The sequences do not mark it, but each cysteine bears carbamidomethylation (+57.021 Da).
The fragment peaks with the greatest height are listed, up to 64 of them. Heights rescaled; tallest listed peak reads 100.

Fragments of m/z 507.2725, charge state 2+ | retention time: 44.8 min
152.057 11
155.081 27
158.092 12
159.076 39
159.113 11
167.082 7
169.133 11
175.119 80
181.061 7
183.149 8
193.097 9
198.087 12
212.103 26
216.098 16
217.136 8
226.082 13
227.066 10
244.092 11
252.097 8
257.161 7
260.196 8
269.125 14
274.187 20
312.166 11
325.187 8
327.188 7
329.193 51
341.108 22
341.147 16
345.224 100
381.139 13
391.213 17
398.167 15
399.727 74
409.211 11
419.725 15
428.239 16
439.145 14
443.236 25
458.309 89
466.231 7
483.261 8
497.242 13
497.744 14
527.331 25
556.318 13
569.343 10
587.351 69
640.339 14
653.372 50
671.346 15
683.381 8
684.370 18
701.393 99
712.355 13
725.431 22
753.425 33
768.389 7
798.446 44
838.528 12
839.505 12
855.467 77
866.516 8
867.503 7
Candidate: SAGPNEIAVR (confidence 0.99)
Modified residues: none | Chemical formula: C42H72N14O15 | Cleavages seen: 8 of 9 | Protein match: Uncharacterized protein (SPOA0123, Q5LLA3) | Species: Ruegeria pomeroyi
Ions assigned: int(GP) = 155.081, y1-NH3 = 158.092, b2 = 159.076, y1 = 175.119, b3-H2O = 198.087, int(PN) = 212.103, b3 = 216.098, y2-NH3 = 257.161, int(GPN) = 269.125, y2 = 274.187, int(PNE) = 341.147, y3 = 345.224, y7-NH3^2+ = 391.213, int(GPNE) = 398.167, y7^2+ = 399.727, y8-NH3^2+ = 419.725, y8^2+ = 428.239, y4 = 458.309, y5-H2O = 569.343, y5 = 587.351, y6-H2O = 683.381, y6-NH3 = 684.370, y6 = 701.393, y7 = 798.446, y8 = 855.467
Probably co-isolated: QDDPLNPGR [z=2] - b2 = 244.092, y3 = 329.193, y4 = 443.236, y5 = 556.318, y6 = 653.372

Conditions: Organisms in this study: Alteromonas macleodii and Ruegeria pomeroyi DSS-3. Recorded for this sample: strain: DSS-3; material: cells; medium: glucose + acetate. The digest was prepared with trypsin. Acquisition was done on Orbitrap Fusion.